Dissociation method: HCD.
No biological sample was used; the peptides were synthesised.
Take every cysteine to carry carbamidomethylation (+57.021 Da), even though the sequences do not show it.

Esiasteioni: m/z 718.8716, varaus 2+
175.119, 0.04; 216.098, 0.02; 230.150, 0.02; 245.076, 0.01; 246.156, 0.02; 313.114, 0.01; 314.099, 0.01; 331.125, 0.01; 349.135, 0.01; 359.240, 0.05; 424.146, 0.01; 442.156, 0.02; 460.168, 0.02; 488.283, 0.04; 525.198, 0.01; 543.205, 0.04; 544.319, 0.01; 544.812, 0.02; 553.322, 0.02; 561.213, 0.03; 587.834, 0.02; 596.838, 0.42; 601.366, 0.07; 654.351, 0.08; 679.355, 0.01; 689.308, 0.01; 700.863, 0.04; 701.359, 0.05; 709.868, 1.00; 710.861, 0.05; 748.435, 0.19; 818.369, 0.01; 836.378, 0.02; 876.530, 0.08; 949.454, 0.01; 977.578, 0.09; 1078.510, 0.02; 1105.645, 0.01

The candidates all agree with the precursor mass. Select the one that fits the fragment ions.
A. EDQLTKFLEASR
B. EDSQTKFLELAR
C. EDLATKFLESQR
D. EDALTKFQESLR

Pick B, EDSQTKFLELAR.

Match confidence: confident
Fragment ions: 175.119 (y1), 216.098 (internal-SQ), 230.150 (internal-TK), 245.076 (b2), 246.156 (y2), 313.114 (internal-DSQ-H2O), 314.099 (b3-H2O), 331.125 (internal-DSQ), 359.240 (y3), 442.156 (b4-H2O), 460.168 (b4), 488.283 (y4), 543.205 (b5-H2O), 544.319 (y9-H2O²⁺), 544.812 (y9-NH3²⁺), 553.322 (y9²⁺), 561.213 (b5), 587.834 (y10-H2O²⁺), 596.838 (y10²⁺), 601.366 (y5), 654.351 (y11²⁺), 689.308 (b6), 709.868 (parent-H2O²⁺), 748.435 (y6), 818.369 (b7-H2O), 836.378 (b7), 876.530 (y7), 949.454 (b8), 977.578 (y8), 1078.510 (b9), 1105.645 (y9)